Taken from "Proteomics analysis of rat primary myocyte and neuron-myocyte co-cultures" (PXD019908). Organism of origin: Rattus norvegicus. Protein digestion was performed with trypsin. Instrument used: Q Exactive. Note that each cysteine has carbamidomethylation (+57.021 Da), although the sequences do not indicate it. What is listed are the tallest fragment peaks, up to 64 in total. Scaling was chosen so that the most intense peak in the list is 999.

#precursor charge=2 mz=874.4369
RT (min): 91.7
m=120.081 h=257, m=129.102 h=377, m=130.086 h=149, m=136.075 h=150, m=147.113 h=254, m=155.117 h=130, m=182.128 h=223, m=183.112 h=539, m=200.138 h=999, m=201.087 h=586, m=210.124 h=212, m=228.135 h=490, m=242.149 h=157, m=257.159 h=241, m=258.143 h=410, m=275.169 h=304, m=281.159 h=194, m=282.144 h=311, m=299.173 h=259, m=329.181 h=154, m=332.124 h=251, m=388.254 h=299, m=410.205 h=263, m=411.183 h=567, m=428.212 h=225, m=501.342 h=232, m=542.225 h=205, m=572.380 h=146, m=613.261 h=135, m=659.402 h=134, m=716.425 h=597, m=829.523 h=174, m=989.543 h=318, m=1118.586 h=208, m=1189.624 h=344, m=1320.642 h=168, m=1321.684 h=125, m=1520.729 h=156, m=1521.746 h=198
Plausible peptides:
1) QVAEMAECIGSALIQK (99%)
Mods: only the fixed ones | Calculated mass: 1746.8644 Da | Error: -3.0 ppm | Explained intensity: 85% | Protein's organism: Rattus norvegicus | Neutral mass: 1746.859 Da
Ion assignments: 147.113: y(1), 275.169: y(2), 388.254: y(3), 501.342: y(4), 572.380: y(5), 659.402: y(6), 716.425: y(7), 829.523: y(8), 989.543: y(9), 1118.586: y(10), 1189.624: y(11), 1320.642: y(12), 1520.729: y(14), 228.135: b(2), 299.173: b(3), 428.212: b(4), 129.102: y(1)-18, 130.086: y(1)-17, 257.159: y(2)-18, 258.143: y(2)-17, 210.124: b(2)-18, 281.159: b(3)-18, 282.144: b(3)-17, 410.205: b(4)-18, 411.183: b(4)-17, 542.225: b(5)-17, 613.261: b(6)-17, 200.138: a(2), 201.087: AE internal, 242.149: IQ internal, 329.181: IGSA internal, 332.124: AEM internal